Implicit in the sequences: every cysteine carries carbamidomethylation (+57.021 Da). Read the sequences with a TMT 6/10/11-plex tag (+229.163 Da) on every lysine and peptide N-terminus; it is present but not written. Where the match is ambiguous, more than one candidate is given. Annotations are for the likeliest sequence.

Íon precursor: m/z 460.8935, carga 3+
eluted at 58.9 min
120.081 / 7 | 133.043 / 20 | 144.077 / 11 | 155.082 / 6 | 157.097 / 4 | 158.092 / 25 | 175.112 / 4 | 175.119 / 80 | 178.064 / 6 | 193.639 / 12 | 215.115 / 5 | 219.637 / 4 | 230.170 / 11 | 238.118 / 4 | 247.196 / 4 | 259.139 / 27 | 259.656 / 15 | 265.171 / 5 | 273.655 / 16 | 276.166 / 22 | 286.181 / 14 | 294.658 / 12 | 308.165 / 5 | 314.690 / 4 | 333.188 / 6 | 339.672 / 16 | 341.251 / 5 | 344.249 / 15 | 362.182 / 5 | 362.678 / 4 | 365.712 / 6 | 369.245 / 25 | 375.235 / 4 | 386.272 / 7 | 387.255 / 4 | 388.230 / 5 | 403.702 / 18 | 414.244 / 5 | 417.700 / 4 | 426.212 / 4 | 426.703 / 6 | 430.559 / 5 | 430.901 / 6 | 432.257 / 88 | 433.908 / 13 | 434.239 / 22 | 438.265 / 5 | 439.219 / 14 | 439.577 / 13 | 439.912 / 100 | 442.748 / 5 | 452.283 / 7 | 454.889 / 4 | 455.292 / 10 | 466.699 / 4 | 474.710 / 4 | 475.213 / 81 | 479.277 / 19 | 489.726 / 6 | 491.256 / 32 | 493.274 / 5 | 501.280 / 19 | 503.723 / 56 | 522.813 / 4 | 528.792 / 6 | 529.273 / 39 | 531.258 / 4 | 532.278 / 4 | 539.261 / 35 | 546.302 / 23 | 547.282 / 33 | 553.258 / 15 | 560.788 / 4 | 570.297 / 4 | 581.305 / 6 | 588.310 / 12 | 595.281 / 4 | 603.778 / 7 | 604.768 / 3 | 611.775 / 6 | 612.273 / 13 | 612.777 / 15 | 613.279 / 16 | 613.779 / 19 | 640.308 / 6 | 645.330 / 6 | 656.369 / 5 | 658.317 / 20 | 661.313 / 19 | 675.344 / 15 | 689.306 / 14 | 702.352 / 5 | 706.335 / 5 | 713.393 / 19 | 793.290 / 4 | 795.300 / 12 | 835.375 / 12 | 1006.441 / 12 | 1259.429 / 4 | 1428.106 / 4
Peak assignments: 133.043: immonium C(cam) | 157.097: internal GV | 158.092: y1-NH3 | 175.119: y1 | 193.639: b1++ | 230.170: tag ion | 259.139: y2-NH3 | 273.655: b2++ | 276.166: y2 | 375.235: y3 | 386.272: b1 | 414.244: y4-H2O | 417.700: b4++ | 432.257: y4 | 454.889: precursor-H2O+++ | 466.699: b5-NH3++ | 475.213: b5++ | 503.723: b6++ | 529.273: b2-NH3 | 546.302: b2 | 547.282: y5 | 553.258: b7++ | 603.778: b8++ | 658.317: y6-NH3 | 675.344: y6 | 689.306: b3-NH3 | 706.335: b3 | 835.375: y7 | 1006.441: b6
Suggested sequence: RCCQDGVTR (very strong, 99%)
PTMs: only the fixed ones
Calculated monoisotopic mass: 1379.6601 Da
Error: -1.0 ppm
Cleavages seen: 8 of 8

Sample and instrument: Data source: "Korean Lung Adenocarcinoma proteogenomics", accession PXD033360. The sample originates from Homo sapiens. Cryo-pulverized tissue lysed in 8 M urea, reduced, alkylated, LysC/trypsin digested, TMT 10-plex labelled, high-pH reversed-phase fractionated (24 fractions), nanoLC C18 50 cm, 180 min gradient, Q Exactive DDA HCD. Sample conditions: material: lung tissue; clinical group: never-smoker lung adenocarcinoma without EGFR or ALK alteration; extract: tryptic peptides, high-pH reversed-phase fraction, global proteome; fraction: 14. The sample was digested using trypsin. Mass spectrometer: Q Exactive. Fragmentation method: HCD.